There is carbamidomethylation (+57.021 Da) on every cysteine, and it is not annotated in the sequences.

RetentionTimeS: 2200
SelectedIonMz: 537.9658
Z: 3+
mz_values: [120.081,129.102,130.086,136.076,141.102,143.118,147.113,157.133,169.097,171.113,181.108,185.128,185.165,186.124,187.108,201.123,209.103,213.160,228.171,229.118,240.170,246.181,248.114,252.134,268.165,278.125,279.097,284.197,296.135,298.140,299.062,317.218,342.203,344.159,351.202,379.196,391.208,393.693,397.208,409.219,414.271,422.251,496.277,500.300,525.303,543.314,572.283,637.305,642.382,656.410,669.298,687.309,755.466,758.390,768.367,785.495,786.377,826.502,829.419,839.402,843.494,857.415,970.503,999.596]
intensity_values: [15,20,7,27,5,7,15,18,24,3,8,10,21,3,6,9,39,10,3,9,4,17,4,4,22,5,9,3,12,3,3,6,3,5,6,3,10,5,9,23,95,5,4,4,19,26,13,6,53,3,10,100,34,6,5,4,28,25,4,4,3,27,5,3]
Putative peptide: HASLYDVALVEPAVK
ID confidence: near certain, 99%
Chemical formula: C74H118N18O22
Backbone bonds with an ion: 13 of 14
Source protein: FAD-dependent pyridine nucleotide-disulfide oxidoreductase (TEPIRE1_1469, F4LUX7)
Protein positions: 86-100
Residues whose order the peaks leave open: H1-A2
Annotation: b6 687.309 | y4 414.271 | y6 642.382 | b2 209.103 | y7 755.466 | b7 786.377 | b8 857.415 | immonium Y 136.076 | y5 543.314 | y8 826.502 | int. PA 169.097 | b4 409.219 | int. PAV 268.165 | int. LV-CO 185.165 | y1-H2O 129.102 | y5-H2O 525.303 | int. AL-CO 157.133 | y2 246.181 | y1 147.113 | b5 572.283 | b3 296.135 | int. AL 185.128 | int. LV 213.160 | b6-H2O 669.298 | b4-H2O 391.208 | int. VE 229.118 | int. SL 201.123 | int. VEPA 397.208 | int. YD 279.097 | a2 181.108 | y1-NH3 130.086 | int. VA-CO 143.118 | y3 317.218 | b3-H2O 278.125 | b7++ 393.693 | b7-H2O 768.367 | int. PA-CO 141.102 | b9 970.503 | b6++ 344.159 | b8-H2O 839.402 | a8 829.419 | int. VA 171.113 | int. EPA 298.140 | int. VAL 284.197 | y2-H2O 228.171 | int. LVE 342.203

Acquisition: Sample details: organism: SEM1b microbial consortium (Ruminiclostridium thermocellum, Coprothermobacter proteolyticus, Methanothermobacter thermautotrophicus and others); material: cells from culture; medium: spruce cellulose medium; time: 23 h. The digest was prepared with trypsin. Measured on Q Exactive (HCD).